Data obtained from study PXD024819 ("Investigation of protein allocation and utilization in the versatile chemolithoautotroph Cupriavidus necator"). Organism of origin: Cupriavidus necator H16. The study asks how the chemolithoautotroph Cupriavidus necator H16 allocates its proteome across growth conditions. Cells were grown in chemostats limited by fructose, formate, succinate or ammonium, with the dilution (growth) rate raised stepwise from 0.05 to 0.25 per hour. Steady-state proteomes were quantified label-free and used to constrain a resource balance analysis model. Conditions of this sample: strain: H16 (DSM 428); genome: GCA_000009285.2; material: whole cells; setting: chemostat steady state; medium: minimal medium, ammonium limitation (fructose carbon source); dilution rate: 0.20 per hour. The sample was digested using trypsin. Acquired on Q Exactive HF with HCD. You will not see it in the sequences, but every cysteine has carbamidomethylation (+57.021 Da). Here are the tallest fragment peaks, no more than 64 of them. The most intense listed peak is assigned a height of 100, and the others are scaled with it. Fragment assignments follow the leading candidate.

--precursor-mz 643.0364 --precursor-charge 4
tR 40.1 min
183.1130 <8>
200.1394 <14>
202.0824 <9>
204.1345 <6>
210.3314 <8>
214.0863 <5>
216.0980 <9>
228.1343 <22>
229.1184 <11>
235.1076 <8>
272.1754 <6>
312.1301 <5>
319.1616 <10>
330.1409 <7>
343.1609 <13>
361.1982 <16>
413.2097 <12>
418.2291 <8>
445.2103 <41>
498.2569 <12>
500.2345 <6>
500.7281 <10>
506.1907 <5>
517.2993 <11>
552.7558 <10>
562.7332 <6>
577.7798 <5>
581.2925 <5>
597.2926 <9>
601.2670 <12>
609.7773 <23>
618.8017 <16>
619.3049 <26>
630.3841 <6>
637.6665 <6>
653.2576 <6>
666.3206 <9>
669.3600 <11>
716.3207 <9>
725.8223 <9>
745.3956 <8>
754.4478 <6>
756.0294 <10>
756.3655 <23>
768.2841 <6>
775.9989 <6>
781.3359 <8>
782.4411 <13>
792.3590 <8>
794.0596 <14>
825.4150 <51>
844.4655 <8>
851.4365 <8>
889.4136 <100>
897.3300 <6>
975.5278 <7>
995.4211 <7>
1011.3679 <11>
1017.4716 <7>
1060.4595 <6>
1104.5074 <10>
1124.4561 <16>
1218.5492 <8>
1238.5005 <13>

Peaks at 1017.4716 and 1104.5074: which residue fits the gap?
For a gap of 87.0358, the match is serine (S), with residue mass 87.0320.

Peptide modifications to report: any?
Yes. Present: oxidation on M6 and oxidation on M18.

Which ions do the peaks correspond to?
ion	m/z
y(6)	889.4136
y(6)-CH4SO	825.4150
y(6)(2+)	445.2103
y(9)(2+)	609.7773
b(3)	228.1343
b(10)	1124.4561
y(2)	361.1982
a(3)	200.1394
b(11)	1238.5005
b(4)	343.1609
y(3)	498.2569
y(9)-NH3(2+)	601.2670
y(6)-CH4SO(2+)	413.2097
int LD	229.1184
y(8)(2+)	552.7558
y(8)	1104.5074
y(7)-NH3(2+)	500.7281
y(10)(2+)	666.3206
int NS	202.0824
int SQ	216.0980
y(9)	1218.5492
y(18)(3+)	781.3359
y(5)	792.3590
int NSQ	330.1409
b(9)	995.4211
y(7)	1017.4716
b(10)(2+)	562.7332
b(10)-CH4SO	1060.4595
int NSQ-H2O	312.1301
y(4)-CH4SO	581.2925
int M(ox)KDD	506.1907
y(9)-CH4SO(2+)	577.7798

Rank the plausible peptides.
GGLDFM(ox)KDDENINSQPFM(ox)HWR (confident)

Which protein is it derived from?
Ribulose bisphosphate carboxylase large chain, chromosomal (cbbL1, Q0K1E0), residues 198 to 218; the same sequence is also encoded elsewhere (other genes: 1).

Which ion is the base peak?
m/z: 889.4136 | Ion: y(6) | Description: the last 6 residues (PFMHWR), charge 1+